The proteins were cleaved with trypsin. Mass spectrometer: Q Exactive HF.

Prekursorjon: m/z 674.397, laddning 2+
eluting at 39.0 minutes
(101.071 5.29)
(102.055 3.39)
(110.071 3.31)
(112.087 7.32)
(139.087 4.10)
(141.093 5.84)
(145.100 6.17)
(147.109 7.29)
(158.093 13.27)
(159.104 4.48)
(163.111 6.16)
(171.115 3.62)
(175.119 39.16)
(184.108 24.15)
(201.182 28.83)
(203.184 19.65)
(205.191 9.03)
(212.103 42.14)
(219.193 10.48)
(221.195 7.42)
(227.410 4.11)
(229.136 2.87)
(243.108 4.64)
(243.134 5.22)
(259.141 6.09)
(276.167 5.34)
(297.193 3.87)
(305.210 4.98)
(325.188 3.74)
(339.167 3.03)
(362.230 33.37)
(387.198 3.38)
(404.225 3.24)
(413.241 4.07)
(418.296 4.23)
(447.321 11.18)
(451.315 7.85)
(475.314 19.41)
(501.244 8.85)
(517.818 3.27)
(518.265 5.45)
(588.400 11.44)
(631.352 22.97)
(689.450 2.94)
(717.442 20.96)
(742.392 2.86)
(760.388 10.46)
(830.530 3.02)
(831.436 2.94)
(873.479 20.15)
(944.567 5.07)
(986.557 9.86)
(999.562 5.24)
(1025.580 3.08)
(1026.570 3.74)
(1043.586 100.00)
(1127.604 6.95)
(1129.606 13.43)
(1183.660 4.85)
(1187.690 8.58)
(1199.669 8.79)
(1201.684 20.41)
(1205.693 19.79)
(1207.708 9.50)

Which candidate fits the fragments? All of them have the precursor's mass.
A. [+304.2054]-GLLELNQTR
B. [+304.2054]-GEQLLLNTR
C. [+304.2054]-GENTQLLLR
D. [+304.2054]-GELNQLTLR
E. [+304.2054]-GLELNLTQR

Which one? A, [+304.2054]-GLLELNQTR. Series b and y, matched ions: 14 for A, 4 for B, 3 for C, 3 for D and 9 for E.

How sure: near certain
Peak labels: 175.119 y1, 276.167 y2, 404.225 y3, 518.265 y4, 631.352 y5, 760.388 y6, 873.479 y7, 986.557 y8, 362.230 b1, 475.314 b2, 588.400 b3, 717.442 b4, 830.530 b5, 944.567 b6, 158.093 y1-17, 259.141 y2-17, 387.198 y3-17, 501.244 y4-17, 742.392 y6-18, 447.321 a2, 689.450 a4, 101.071 immonium Q, 102.055 immonium E, 112.087 immonium R-17, 305.210 whole tag